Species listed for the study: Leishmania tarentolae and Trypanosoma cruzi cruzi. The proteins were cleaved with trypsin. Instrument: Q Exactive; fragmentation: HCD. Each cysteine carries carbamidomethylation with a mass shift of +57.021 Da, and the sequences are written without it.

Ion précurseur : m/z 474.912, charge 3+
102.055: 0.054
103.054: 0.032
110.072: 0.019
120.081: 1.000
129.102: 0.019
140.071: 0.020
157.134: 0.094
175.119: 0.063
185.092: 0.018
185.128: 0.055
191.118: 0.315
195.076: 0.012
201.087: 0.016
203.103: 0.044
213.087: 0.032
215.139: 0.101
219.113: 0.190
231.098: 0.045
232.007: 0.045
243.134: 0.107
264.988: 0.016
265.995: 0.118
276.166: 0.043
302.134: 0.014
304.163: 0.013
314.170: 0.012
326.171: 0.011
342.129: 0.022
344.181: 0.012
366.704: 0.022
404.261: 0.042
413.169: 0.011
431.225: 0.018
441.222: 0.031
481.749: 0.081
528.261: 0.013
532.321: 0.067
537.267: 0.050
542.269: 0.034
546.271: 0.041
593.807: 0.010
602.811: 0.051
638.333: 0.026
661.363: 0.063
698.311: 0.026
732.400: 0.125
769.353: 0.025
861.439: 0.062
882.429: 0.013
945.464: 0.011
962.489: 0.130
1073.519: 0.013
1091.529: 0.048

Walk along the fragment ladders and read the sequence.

The precursor has m/z 474.912 and charge 3+, which gives a neutral mass of 1421.714 Da.

y series | from C-terminus | start H2O + H+ (19.018):
y1 175.119: +156.101 = R
y2 276.166: +101.047 = T
y3 404.261: +128.095 = K
y4 532.321: +128.060 = Q
y5 661.363: +129.042 = E
y6 732.400: +71.037 = A
y7 861.439: +129.039 = E
y8 962.489: +101.050 = T
y9 1091.529: +129.040 = E
MH+ exceeds the last y ion by 331.19, corresponding to an unresolved gap

Result: {331.19}ETEAEQKTR, incomplete where a mass is shown.

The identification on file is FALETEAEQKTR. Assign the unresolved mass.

FAL accounts for the 331.19 gap (calc. 331.190).
The whole peptide comes to 1421.715 Da, against 1421.714 measured.

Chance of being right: 0.99
Fragment matches: {"102.055": "Imm-E", "120.081": "Imm-F", "157.134": "internal AL-CO", "175.119": "y1", "185.128": "internal AL", "191.118": "a2", "201.087": "internal EA", "203.103": "internal ET-CO", "213.087": "internal ET-H2O", "215.139": "internal LE-CO", "219.113": "b2", "231.098": "internal ET", "243.134": "internal LE", "276.166": "y2", "302.134": "internal TEA", "314.170": "internal ALE", "326.171": "internal LET-H2O", "344.181": "internal LET", "366.704": "y6^2", "404.261": "y3", "431.225": "y7^2", "481.749": "y8^2", "532.321": "y4", "537.267": "y9-H2O^2", "546.271": "y9^2", "593.807": "y10-H2O^2", "602.811": "y10^2", "638.333": "y11^2", "661.363": "y5", "732.400": "y6", "861.439": "y7", "945.464": "y8-NH3", "962.489": "y8", "1073.519": "y9-H2O", "1091.529": "y9"}